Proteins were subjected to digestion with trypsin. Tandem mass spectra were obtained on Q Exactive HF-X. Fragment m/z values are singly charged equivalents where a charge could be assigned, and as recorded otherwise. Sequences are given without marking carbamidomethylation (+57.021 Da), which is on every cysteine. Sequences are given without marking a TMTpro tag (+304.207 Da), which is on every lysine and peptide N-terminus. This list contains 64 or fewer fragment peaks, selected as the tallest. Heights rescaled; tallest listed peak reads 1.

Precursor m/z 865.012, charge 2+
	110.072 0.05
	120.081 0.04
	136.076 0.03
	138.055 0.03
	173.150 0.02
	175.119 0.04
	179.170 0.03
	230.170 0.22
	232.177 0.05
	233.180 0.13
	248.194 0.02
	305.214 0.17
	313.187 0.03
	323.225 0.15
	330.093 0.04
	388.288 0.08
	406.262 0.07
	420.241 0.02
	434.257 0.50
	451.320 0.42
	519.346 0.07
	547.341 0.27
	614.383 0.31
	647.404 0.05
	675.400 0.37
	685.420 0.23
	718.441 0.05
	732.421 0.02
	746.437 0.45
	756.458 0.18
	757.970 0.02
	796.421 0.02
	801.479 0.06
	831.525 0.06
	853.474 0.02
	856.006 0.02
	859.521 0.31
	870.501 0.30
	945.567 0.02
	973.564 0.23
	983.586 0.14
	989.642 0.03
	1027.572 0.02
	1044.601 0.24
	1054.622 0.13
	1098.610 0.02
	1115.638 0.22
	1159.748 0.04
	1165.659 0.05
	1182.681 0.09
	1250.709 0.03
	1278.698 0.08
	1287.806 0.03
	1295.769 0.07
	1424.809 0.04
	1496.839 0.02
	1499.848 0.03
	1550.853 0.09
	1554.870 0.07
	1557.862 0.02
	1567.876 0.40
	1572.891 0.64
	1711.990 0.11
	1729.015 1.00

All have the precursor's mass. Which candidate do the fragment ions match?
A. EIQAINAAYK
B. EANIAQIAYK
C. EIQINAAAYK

A, sequence EIQAINAAYK.

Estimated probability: 99%
Fragment matches:
* 136.076 = imm. Y
* 305.214 = tag ion
* 313.187 = internal IQA
* 406.262 = a1
* 434.257 = b1
* 451.320 = y1
* 519.346 = a2
* 547.341 = b2
* 614.383 = y2
* 647.404 = a3
* 675.400 = b3
* 685.420 = y3
* 718.441 = a4
* 746.437 = b4
* 756.458 = y4
* 831.525 = a5
* 853.474 = y5-NH3
* 856.006 = prec-H2O++
* 859.521 = b5
* 870.501 = y5
* 945.567 = a6
* 973.564 = b6
* 983.586 = y6
* 1027.572 = b7-NH3
* 1044.601 = b7
* 1054.622 = y7
* 1098.610 = b8-NH3
* 1115.638 = b8
* 1165.659 = y8-NH3
* 1182.681 = y8
* 1250.709 = a9
* 1278.698 = b9
* 1295.769 = y9
* 1729.015 = prec